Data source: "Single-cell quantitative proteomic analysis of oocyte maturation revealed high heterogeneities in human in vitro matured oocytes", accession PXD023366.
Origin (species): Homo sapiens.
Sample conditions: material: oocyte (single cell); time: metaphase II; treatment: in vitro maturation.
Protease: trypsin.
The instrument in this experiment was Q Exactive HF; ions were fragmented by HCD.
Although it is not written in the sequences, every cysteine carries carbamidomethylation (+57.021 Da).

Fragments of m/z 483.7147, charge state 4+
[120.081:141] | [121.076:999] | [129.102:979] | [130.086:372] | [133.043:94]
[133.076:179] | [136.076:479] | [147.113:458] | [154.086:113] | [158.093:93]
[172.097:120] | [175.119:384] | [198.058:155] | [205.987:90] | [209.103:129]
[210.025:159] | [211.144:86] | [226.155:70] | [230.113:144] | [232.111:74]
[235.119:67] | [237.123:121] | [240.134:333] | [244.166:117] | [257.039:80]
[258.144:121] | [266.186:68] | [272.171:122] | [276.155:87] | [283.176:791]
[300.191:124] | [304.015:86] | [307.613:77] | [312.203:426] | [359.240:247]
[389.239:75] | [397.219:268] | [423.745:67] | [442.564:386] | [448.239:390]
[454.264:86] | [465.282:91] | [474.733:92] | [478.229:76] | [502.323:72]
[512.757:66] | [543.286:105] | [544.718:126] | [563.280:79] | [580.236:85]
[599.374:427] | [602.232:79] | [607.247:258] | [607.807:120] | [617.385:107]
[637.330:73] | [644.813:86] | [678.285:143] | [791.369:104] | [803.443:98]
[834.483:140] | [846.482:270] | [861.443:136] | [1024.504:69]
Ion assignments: 129.102 is y1-H2O, 130.086 is y1-NH3, 136.076 is immonium Y, 147.113 is y1, 258.144 is y2-H2O, 276.155 is y2, 512.757 is y8++, 563.280 is y9++, 644.813 is y10++, 861.443 is y7, 1024.504 is y8
Top hit: MM[Oxidation]NGGHYTYSENRVEK
Match confidence: 0.50
Lower-ranked matches: M[Oxidation]MNGGHYTYSENRVEK 0.35
Localization is not certain.
Further peaks fit a co-eluting peptide: GDRYDALR, 2+, precursor 483.24. Ions: 175.119 is y1, 359.240 is y3, 607.247 is b5, 637.330 is y5, 678.285 is b6, 791.369 is b7